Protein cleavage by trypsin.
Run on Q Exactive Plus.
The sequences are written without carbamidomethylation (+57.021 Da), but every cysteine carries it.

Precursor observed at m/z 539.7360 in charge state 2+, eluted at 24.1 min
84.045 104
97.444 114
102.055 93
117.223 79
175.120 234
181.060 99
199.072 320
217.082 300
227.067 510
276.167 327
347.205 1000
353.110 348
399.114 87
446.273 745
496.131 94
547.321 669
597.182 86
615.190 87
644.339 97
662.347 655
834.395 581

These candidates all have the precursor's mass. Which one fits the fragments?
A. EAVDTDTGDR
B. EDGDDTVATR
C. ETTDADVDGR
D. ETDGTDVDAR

Answer: B
Counting the matched b and y ions gives 1 for A, 7 for B, 1 for C and 1 for D.

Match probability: 99%
Ion assignments: 84.05 -> imm(E-H2O), 102.06 -> a1+, 175.12 -> y1+, 217.08 -> a2+, 227.07 -> b2-H2O+, 276.17 -> y2+, 347.21 -> y3+, 399.11 -> b4-H2O+, 446.27 -> y4+, 547.32 -> y5+, 615.19 -> b6-H2O+, 644.34 -> y6-H2O+, 662.35 -> y6+, 834.40 -> y8+